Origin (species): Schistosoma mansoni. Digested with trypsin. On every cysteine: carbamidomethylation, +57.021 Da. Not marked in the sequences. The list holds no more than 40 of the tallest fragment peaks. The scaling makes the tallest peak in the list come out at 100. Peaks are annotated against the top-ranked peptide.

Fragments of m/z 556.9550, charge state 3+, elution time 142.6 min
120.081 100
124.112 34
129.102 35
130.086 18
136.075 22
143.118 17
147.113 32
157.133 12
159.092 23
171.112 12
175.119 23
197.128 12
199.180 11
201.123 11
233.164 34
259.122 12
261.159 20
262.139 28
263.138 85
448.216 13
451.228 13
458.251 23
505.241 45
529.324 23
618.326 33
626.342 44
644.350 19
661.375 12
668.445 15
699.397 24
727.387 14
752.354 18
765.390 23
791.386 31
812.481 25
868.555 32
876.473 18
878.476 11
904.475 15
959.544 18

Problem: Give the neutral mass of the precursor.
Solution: 1667.843 Da, from (m/z − 1.00728) × 3.

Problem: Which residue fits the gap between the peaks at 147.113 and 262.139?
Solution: A residue mass of 115.027, that of aspartate (D), matches the observed gap of 115.026.

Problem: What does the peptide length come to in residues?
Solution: Its length is 14 residues.

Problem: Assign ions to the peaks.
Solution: 147.11: y1 +K, 262.14: y2 +D, 448.22: y3 +W, 505.24: y4 +G, 618.33: y5 +I, 765.39: y6 +F, 878.48: y7 +L, 458.25: b4, 644.35: b6 +VS, 791.39: b7 +M[+15.9949], 904.48: b8 +L, 129.10: y1-H2O, 130.09: y1-NH3, 626.34: b6-H2O, 727.39: b7-CH4SO, 876.47: a8, 143.12: internal IG-CO, 171.11: internal IG, 233.16: internal LF-CO, 261.16: internal LF, 120.08: imm F, 159.09: imm W

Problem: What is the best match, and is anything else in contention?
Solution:
#1 RPFGVSM[+15.9949]LFIGWDK | secure

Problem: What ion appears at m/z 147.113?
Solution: Ion: y1. m/z: 147.113. Corresponds to the last residue (K), charge 1+.